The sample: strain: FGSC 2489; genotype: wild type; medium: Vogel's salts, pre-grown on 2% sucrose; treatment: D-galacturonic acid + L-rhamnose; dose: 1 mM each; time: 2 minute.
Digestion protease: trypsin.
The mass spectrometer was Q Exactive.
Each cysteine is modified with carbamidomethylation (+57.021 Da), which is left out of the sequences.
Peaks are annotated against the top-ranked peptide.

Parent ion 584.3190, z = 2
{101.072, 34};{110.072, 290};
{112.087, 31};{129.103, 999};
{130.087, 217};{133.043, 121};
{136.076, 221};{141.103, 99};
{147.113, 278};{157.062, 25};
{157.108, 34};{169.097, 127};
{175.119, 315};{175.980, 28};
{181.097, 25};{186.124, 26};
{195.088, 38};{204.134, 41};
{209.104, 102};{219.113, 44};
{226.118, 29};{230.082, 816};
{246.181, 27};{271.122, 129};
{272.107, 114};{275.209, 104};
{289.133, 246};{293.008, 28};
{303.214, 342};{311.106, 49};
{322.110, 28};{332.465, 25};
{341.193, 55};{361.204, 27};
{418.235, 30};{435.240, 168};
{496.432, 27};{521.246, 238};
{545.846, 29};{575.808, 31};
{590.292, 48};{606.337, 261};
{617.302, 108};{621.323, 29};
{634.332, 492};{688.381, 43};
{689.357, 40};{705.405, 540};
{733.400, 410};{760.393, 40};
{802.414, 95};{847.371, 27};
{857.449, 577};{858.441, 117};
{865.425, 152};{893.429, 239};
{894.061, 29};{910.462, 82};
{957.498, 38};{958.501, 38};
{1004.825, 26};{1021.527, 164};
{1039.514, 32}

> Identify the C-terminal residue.
The residue is lysine (K).

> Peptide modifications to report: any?
No modification to report.

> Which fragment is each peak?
[(147.113, "y(1) +K"), (275.209, "y(2) +K"), (435.240, "y(3) +C"), (521.246, "b(4)"), (634.332, "b(5) +L"), (733.400, "b(6) +V"), (893.429, "b(7) +C"), (1021.527, "b(8) +K"), (129.103, "y(1)-18"), (130.087, "y(1)-17"), (617.302, "b(5)-17"), (606.337, "a(5)"), (705.405, "a(6)"), (575.808, "prec-17^2"), (112.087, "R-17 immonium"), (133.043, "C(cam) immonium"), (136.076, "Y immonium")]

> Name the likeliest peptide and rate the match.
#1 RYSNLVCKK 99%

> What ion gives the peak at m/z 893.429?
m/z 893.429 represents b(7), namely the first 7 residues (RYSNLVC), charge 1+.

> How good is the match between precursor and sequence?
The theoretical value, m/z 584.3188, yields a relative error of +0.4 ppm.

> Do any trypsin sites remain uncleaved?
2, namely after R1 and K8.

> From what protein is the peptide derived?
40S ribosomal protein S18 (NCU00475, Q7RXX0), residues 41 to 49.